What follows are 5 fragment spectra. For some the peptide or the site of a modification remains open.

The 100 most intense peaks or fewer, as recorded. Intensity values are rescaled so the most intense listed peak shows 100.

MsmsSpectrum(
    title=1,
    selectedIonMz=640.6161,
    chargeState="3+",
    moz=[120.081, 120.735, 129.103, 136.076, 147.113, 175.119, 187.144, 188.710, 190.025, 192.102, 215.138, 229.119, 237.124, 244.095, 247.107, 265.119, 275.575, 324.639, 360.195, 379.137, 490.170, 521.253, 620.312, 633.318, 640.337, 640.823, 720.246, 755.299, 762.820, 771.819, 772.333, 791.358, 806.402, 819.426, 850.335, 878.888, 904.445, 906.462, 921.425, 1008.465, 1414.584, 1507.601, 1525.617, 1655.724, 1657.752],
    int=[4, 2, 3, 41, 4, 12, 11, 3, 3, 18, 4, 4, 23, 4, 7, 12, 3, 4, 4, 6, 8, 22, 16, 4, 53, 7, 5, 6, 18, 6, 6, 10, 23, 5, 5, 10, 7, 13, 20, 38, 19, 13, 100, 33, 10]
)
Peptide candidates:
1. YTIQD[-18.0106]DGHSDWVSC[+57.0215]VR: uncertain, 45%
2. YTIQDD[-18.0106]GHSDWVSC[+57.0215]VR: uncertain, 45%
Explained peaks for the leading candidate: 136.076 immonium Y; 175.119 y1; 187.144 int(TI-CO); 215.138 int(TI); 237.124 a2; 247.107 b2-H2O; 265.119 b2; 360.195 b3-H2O; 521.253 y4; 620.312 y5; 762.820 y13-H2O²⁺; 771.819 y13²⁺; 806.402 y6; 878.888 y15²⁺; 921.425 y7; 1008.465 y8; 1414.584 y12; 1525.617 y13-NH3; 1655.724 y14

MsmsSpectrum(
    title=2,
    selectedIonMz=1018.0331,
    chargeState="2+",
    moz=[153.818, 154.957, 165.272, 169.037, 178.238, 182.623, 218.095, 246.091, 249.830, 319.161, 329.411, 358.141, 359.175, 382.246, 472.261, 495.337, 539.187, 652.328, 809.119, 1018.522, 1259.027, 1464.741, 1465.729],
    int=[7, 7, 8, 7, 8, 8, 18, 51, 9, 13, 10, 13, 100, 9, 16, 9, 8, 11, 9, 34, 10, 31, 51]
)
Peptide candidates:
1. NMIIVPEMVGSIVGIYN[+0.9840]GK: favoured, 75%
Explained peaks: 218.095 a2; 246.091 b2; 319.161 y3; 358.141 int(PEM); 359.175 b3; 472.261 b4; 652.328 y6; 1464.741 y14

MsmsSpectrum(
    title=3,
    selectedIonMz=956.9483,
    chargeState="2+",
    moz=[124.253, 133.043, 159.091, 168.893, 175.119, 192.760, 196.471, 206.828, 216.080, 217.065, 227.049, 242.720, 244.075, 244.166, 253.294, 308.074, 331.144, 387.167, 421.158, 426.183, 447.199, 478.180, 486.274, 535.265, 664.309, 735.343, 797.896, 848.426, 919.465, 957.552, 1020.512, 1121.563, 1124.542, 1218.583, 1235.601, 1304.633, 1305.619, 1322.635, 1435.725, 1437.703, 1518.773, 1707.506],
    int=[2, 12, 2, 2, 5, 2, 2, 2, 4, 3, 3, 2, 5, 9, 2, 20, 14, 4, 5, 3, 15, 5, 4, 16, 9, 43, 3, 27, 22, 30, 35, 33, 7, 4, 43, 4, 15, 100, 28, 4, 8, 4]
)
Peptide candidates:
1. AVC[+57.0215]M[+15.9949]LSNTTAIAEAW[+15.9949]SR: favoured, 70%
Explained peaks: 133.043 immonium C(cam); 159.091 immonium W; 175.119 y1; 308.074 int(C[+57.0215]M[+15.9949]); 331.144 b3; 421.158 int(C[+57.0215]M[+15.9949]L); 447.199 y3-NH3; 478.180 b4; 535.265 y4; 664.309 y5; 735.343 y6; 848.426 y7; 919.465 y8; 1020.512 y9; 1121.563 y10; 1218.583 y11-NH3; 1235.601 y11; 1304.633 y12-H2O; 1305.619 y12-NH3; 1322.635 y12; 1435.725 y13

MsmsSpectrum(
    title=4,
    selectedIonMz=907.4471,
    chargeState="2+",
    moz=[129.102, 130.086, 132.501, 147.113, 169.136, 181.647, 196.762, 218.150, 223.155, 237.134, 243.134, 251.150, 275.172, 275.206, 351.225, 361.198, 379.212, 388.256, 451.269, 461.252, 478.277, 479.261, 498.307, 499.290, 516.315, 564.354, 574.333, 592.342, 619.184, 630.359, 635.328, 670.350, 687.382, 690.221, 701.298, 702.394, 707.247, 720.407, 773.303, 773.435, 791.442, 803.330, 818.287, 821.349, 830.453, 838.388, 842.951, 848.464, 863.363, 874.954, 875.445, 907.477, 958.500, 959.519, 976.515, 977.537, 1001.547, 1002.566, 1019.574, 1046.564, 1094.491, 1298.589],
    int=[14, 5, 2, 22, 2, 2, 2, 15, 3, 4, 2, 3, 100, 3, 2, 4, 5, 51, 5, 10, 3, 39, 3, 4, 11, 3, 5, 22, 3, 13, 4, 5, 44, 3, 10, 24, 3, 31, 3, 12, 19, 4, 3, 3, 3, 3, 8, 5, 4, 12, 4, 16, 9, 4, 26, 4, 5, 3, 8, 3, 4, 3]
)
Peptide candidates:
1. EIVHLQAGQC[+47.9847]GNQIGAK: uncertain, 45%
2. EIVHIQAGQC[+47.9847]GNQIGAK: uncertain, 45%
Explained peaks for the leading candidate: 129.102 y1-H2O; 130.086 y1-NH3; 147.113 y1; 218.150 y2; 223.155 int(HL-CO); 237.134 int(VH); 243.134 b2; 251.150 int(HL); 275.172 y3; 379.212 int(HLQ); 388.256 y4; 451.269 a4; 461.252 b4-H2O; 478.277 int(VHLQ); 479.261 b4; 499.290 y5-NH3; 516.315 y5; 564.354 a5; 574.333 b5-H2O; 592.342 b5; 630.359 y6; 670.350 y7-NH3; 687.382 y7; 702.394 b6-H2O; 720.407 b6; 773.435 b7-H2O; 791.442 b7; 821.349 y8-NH3; 830.453 b8-H2O; 848.464 b8; 976.515 b9; 1094.491 y11; 1298.589 b12

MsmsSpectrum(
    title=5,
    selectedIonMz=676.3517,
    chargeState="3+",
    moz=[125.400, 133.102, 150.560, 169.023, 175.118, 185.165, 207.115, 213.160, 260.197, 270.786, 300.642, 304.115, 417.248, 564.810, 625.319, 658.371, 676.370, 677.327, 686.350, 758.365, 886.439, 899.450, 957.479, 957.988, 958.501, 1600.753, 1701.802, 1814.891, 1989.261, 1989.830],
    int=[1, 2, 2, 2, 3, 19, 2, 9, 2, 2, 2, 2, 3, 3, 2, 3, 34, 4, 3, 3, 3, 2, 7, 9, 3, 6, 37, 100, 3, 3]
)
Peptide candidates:
1. IVITNDQN[+0.9840]RLTPEDIER: probable, 95%
Formula: C85H143N25O32 | Share of listed intensity explained: 74%
Explained peaks: 175.118 y1; 185.165 a2; 213.160 b2; 417.248 y3; 564.810 y9²⁺; 686.350 y11²⁺; 758.365 y6; 899.450 b8; 957.479 y16²⁺; 957.988 y16²⁺ isotope; 1600.753 y13; 1701.802 y14; 1814.891 y15

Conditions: The study's record names Spodoptera frugiperda and Trichoplusia ni. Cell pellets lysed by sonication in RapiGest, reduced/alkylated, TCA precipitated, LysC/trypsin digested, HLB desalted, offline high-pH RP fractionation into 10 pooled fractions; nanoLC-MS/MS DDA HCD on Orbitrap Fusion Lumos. Digested with trypsin. Charge deconvolution was applied to those fragments whose charge was readable.